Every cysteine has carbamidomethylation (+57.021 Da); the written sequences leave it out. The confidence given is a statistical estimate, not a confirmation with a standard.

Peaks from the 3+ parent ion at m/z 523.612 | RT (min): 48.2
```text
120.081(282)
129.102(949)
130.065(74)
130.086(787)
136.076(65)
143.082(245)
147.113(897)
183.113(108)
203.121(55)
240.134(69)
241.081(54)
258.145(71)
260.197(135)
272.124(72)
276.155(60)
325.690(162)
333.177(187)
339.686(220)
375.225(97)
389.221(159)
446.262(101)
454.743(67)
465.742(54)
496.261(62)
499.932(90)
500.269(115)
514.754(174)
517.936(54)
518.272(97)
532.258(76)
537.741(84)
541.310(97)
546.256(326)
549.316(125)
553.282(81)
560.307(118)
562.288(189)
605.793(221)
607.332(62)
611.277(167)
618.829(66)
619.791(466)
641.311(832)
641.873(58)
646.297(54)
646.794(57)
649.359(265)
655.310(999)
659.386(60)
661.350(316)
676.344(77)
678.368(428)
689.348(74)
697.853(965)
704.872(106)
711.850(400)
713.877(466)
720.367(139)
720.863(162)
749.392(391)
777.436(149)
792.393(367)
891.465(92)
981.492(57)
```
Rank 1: AAELRHVMTNLGEK (confidence 0.99)
Chemical formula: C66H113N21O21S
Theoretical neutral mass: 1567.8141 Da
Intensity explained: 52%
Bonds covered: 12 of 13
From protein: Calmodulin isoform X1 (LOC113505800, A0A7E5WVW2)
Organism: Trichoplusia ni
Neutral mass: 1567.814 Da
Termini: one end was not made by the enzyme
Residues the ladder does not order: L4-R5
Assignments:
```text
120.081(282) [?]
129.102(949) [y1-H2O]
130.065(74) [?]
130.086(787) [y1-NH3]
136.076(65) [?]
143.082(245) [b2]
147.113(897) [y1]
183.113(108) [?]
203.121(55) [?]
240.134(69) [?]
241.081(54) [?]
258.145(71) [y2-H2O]
260.197(135) [?]
272.124(72) [b3]
276.155(60) [y2]
325.690(162) [?]
333.177(187) [y3]
339.686(220) [b6(2+)]
375.225(97) [?]
389.221(159) [b7(2+)]
446.262(101) [y4]
454.743(67) [b8(2+)]
465.742(54) [?]
496.261(62) [b9-H2O(2+)]
499.932(90) [y13(3+)]
500.269(115) [y13(3+)+i]
514.754(174) [?]
517.936(54) [p-NH3(3+)]
518.272(97) [p-NH3(3+)+i]
532.258(76) [?]
537.741(84) [?]
541.310(97) [b5]
546.256(326) [?]
549.316(125) [?]
553.282(81) [b10-H2O(2+)]
560.307(118) [y5]
562.288(189) [b10(2+)]
605.793(221) [?]
607.332(62) [?]
611.277(167) [?]
618.829(66) [b11(2+)]
619.791(466) [?]
641.311(832) [?]
641.873(58) [?]
646.297(54) [?]
646.794(57) [?]
649.359(265) [y11(2+)]
655.310(999) [?]
659.386(60) [?]
661.350(316) [y6]
676.344(77) [?]
678.368(428) [b6]
689.348(74) [?]
697.853(965) [?]
704.872(106) [y12-H2O(2+)]
711.850(400) [?]
713.877(466) [y12(2+)]
720.367(139) [?]
720.863(162) [?]
749.392(391) [y13(2+)]
777.436(149) [b7]
792.393(367) [y7]
891.465(92) [y8]
981.492(57) [?]
```

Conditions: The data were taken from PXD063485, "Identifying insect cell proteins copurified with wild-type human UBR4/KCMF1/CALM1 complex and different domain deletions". Material from Trichoplusia ni was analysed. Sample details: strain: High Five cells; material: purified recombinant human UBR4/KCMF1/CALM1 complex with copurified insect proteins; extract: HisTrap affinity and size-exclusion purification. Peptides were generated by digestion with trypsin. Data were collected with HCD fragmentation on Orbitrap Exploris 480.